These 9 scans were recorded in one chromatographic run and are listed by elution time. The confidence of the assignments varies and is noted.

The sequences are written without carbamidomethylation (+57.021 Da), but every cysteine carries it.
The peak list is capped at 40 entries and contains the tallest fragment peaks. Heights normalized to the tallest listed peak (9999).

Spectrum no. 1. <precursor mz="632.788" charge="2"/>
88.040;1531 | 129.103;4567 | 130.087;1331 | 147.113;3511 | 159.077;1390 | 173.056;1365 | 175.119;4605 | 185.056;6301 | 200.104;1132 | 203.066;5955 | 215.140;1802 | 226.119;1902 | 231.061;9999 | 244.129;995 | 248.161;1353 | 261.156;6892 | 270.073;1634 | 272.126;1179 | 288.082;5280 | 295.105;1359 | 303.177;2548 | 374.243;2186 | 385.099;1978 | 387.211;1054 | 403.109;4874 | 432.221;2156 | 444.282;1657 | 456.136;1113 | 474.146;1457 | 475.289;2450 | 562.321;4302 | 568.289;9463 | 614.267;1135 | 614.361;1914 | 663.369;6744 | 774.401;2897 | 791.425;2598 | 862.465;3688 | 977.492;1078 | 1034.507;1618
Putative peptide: DDGDAQTSTLNK (0.99)
Molecular formula: C49H81N15O24
Matched intensity: 69%
Source protein: Aminopeptidase-like protein AC3.5 (AC3.5, Q17405)
Identified fragments: 88.040: a1, 129.103: y1-H2O, 130.087: y1-NH3, 147.113: y1, 173.056: DG internal, 200.104: AQ internal, 203.066: a2, 215.140: TL internal, 231.061: b2, 244.129: y2-NH3, 261.156: y2, 270.073: b3-H2O, 288.082: b3, 374.243: y3, 385.099: b4-H2O, 387.211: y7-H2O 2+, 403.109: b4, 456.136: b5-H2O, 474.146: b5, 475.289: y4, 562.321: y5, 663.369: y6, 774.401: y7-NH3, 791.425: y7, 862.465: y8, 977.492: y9, 1034.507: y10

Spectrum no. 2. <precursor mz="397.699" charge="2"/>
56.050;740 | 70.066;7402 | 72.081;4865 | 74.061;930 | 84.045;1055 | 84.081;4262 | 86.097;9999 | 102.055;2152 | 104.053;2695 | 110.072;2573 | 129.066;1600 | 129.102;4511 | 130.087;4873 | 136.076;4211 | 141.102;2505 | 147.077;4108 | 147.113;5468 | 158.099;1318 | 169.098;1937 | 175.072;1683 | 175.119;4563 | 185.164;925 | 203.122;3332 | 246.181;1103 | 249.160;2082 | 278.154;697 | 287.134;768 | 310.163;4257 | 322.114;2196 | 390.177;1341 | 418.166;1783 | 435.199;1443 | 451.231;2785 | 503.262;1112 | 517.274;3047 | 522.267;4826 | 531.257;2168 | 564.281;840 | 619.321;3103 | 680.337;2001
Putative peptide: MVNATMK (0.75)
Identified fragments: 72.081: imm V, 74.061: imm T, 84.081: imm K-NH3, 104.053: imm M, 129.102: y1-H2O, 130.087: y1-NH3, 147.113: y1, 203.122: a2, 278.154: y2, 287.134: NAT internal, 564.281: y5

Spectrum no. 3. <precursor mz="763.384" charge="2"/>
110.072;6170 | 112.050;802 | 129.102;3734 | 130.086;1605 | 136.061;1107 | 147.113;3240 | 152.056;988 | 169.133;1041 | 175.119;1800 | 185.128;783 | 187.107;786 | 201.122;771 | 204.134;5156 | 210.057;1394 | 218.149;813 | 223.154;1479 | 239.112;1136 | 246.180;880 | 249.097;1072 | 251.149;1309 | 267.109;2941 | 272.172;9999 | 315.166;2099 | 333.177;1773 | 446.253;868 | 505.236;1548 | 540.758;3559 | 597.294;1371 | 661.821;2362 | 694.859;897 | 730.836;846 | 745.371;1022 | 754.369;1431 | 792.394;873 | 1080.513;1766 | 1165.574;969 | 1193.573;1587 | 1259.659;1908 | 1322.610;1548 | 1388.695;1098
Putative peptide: HEGTERDLAALEGK (0.99)
Molecular formula: C63H104N20O24
Matched intensity: 66%
Source protein: Spectrin alpha chain (spc-1, Q21408)
Identified fragments: 110.072: imm H, 129.102: y1-H2O, 130.086: y1-NH3, 147.113: y1, 185.128: LA internal, 187.107: y2-NH3, 204.134: y2, 239.112: a2, 249.097: b2-H2O, 267.109: b2, 315.166: y3-H2O, 333.177: y3, 446.253: y4, 505.236: b9 2+, 540.758: b10 2+, 597.294: b11 2+, 661.821: b12 2+, 694.859: y13 2+, 754.369: p-H2O 2+, 1080.513: b10, 1193.573: b11, 1259.659: y12, 1322.610: b12, 1388.695: y13

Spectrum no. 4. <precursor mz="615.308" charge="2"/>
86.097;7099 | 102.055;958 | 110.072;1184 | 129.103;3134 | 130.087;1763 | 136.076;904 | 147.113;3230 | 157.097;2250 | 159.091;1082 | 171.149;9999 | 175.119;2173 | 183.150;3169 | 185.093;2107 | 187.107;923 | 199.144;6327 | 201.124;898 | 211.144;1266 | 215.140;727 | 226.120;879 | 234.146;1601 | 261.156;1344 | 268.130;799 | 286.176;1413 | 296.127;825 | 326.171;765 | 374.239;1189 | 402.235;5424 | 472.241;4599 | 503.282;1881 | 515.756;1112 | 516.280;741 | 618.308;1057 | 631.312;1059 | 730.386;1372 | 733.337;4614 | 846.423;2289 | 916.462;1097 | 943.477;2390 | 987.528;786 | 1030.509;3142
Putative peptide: QNAWVDQVNR (0.70); else QANWVDQVNR (0.20)
Identified fragments for the leading candidate: 159.091: imm W, 175.119: y1, 516.280: y4, 631.312: y5, 730.386: y6, 916.462: y7

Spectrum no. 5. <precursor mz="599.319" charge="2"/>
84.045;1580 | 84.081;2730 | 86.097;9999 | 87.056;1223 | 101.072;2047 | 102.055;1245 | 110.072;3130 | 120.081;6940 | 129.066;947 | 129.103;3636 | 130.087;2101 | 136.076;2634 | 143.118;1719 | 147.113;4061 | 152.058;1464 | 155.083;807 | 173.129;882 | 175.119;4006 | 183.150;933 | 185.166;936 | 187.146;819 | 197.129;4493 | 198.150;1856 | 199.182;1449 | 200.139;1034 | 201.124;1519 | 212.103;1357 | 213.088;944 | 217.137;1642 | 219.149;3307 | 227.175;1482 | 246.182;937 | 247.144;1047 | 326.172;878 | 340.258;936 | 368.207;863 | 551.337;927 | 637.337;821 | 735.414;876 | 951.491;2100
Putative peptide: VFTDFDAVRK (0.90)
Molecular formula: C55H84N14O16
Matched intensity: 34%
Source protein: Dynamin-1-like protein drp-1 (drp-1, Q8WQC9)
Identified fragments: 84.081: imm K-NH3, 120.081: imm F, 129.103: y1-H2O, 130.087: y1-NH3, 147.113: y1, 219.149: a2, 247.144: b2, 368.207: y6 2+, 735.414: y6, 951.491: y8

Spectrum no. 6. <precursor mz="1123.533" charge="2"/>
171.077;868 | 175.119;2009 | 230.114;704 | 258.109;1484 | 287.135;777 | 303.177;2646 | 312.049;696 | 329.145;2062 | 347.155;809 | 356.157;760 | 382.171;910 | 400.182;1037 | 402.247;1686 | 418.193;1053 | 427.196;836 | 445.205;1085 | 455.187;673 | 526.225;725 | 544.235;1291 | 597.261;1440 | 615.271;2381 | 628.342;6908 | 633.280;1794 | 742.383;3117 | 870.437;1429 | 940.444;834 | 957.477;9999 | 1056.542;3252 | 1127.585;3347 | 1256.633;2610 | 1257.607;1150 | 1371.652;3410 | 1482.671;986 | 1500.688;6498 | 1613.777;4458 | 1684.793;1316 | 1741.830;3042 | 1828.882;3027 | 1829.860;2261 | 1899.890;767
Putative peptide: STSAASGAIEDEAVSQNPEVQR (0.99)
Molecular formula: C90H148N28O39
Matched intensity: 89%
Source protein: MFS domain-containing protein (mct-4, H2L0E6)
Identified fragments: 171.077: b2-H2O, 175.119: y1, 230.114: SAA internal, 258.109: b3-H2O, 287.135: AASG internal, 303.177: y2, 329.145: b4-H2O, 347.155: b4, 400.182: b5-H2O, 402.247: y3, 418.193: b5, 427.196: SQNP internal, 544.235: b7-H2O, 615.271: b8-H2O, 628.342: y5, 633.280: b8, 742.383: y6, 870.437: y7, 940.444: y8-NH3, 957.477: y8, 1056.542: y9, 1127.585: y10, 1256.633: y11, 1371.652: y12, 1482.671: y13-H2O, 1500.688: y13, 1613.777: y14, 1684.793: y15, 1741.830: y16, 1828.882: y17, 1899.890: y18

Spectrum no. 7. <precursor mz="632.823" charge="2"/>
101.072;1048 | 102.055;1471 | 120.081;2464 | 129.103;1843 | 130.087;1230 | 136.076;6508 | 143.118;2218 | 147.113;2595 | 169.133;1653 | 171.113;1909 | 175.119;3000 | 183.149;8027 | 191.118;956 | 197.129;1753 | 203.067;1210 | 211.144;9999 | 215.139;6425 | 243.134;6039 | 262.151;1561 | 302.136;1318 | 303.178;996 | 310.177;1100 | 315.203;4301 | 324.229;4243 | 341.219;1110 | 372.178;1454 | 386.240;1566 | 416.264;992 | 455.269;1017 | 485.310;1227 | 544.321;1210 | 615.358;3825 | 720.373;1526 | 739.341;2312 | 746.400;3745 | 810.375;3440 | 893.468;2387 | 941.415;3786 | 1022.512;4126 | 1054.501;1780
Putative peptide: LEEFMAQLQR (0.99)
Molecular formula: C55H89N15O17S
Matched intensity: 36%
Source protein: Dynamin-like GTPase OPA1, mitochondrial (eat-3, Q18965)
Identified fragments: 101.072: imm Q, 102.055: imm E, 120.081: imm F, 175.119: y1, 215.139: a2, 243.134: b2, 303.178: y2, 372.178: b3, 416.264: y3, 544.321: y4, 615.358: y5, 746.400: y6, 893.468: y7, 1022.512: y8

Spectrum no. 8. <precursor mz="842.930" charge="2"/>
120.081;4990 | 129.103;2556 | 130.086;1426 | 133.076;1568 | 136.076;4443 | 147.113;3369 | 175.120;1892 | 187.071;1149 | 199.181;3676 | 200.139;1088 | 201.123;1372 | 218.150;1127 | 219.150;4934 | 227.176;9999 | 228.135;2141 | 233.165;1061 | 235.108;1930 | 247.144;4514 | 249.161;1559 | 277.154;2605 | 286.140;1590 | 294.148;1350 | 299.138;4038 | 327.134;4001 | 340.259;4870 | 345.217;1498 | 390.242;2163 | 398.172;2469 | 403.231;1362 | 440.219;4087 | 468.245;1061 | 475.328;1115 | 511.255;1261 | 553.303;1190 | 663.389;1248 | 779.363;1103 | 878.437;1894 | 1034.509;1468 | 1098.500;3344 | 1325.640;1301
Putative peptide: VFIGGLSATSTLEDM[Oxidation]K (0.90)
Molecular formula: C73H121N17O26S
Matched intensity: 29%
Source protein: RNA-binding protein Musashi homolog 1 (msi-1, G5EFS2)
Identified fragments: 120.081: imm F, 129.103: y1-H2O, 130.086: y1-NH3, 147.113: y1, 219.150: a2, 228.135: IGG internal, 247.144: b2, 294.148: y2, 1098.500: y10

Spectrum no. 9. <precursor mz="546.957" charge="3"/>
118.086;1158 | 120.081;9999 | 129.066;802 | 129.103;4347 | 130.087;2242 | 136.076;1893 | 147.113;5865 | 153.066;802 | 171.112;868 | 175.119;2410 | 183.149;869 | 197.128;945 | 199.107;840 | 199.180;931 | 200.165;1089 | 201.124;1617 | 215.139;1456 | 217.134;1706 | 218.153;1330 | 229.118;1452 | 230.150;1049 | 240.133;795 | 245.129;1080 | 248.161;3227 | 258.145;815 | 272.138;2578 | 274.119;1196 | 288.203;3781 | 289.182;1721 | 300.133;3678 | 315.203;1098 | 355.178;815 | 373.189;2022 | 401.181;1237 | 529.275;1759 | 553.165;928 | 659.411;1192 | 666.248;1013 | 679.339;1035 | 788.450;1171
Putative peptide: GSFANFGAVELGTVAAK (0.90)
Molecular formula: C74H115N19O23
Matched intensity: 43%
Source protein: Acetyl-CoA C-acetyltransferase (CELE_T02G5.7, Q22101)
Identified fragments: 120.081: imm F, 129.103: y1-H2O, 130.087: y1-NH3, 147.113: y1, 201.124: y2-NH3, 218.153: y2, 240.133: GTV-H2O internal, 258.145: GTV internal, 274.119: b3-H2O, 289.182: y3, 659.411: y7, 788.450: y8

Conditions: Species in the dataset: Caenorhabditis elegans and Homo sapiens. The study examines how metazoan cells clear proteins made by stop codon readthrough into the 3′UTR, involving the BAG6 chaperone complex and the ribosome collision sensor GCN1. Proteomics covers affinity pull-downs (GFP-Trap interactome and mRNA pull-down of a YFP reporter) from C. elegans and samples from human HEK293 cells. Digest: trypsin. Instrument: Q Exactive HF (fragmentation by HCD).